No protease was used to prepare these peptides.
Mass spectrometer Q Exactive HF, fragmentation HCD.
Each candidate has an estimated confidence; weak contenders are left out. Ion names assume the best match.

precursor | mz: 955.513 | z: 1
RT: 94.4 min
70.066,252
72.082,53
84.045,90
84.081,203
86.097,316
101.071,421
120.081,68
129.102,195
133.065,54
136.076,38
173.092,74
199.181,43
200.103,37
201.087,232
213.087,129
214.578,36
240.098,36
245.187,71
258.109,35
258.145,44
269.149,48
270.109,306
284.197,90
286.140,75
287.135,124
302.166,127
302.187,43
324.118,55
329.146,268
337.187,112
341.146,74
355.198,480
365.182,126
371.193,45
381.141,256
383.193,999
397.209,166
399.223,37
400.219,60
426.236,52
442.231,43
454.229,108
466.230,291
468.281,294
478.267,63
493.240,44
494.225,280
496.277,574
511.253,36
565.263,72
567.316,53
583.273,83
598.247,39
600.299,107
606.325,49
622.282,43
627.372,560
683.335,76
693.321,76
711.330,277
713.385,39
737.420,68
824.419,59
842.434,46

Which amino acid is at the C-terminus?
Leucine or isoleucine, written L/I.

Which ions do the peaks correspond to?
y2 +IL 245.187, y6 627.372, b2 +AE 201.087, b3 +Q 329.146, b6 +PDG 598.247, b7 +L 711.330, b8 +I 824.419, y7-H2O 737.420, b7-H2O 693.321, a2 173.092, a7 683.335, internal PDG 270.109, internal GLI 284.197, internal DGL 286.140, internal QPD 341.146, internal PDGL 383.193, internal DGLI 399.223, internal PDGLI 496.277, P immonium 70.066, E-H2O immonium 84.045, L/I immonium 86.097, Q immonium 101.071

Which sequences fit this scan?
AEQPDGLIL
Reliability: 99%

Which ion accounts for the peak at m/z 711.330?
At m/z 711.330: b7, corresponding to the first 7 residues (AEQPDGL), charge 1+.

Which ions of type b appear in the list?
b2, b3, b6, b7 and b8.

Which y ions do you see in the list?
y2 and y6.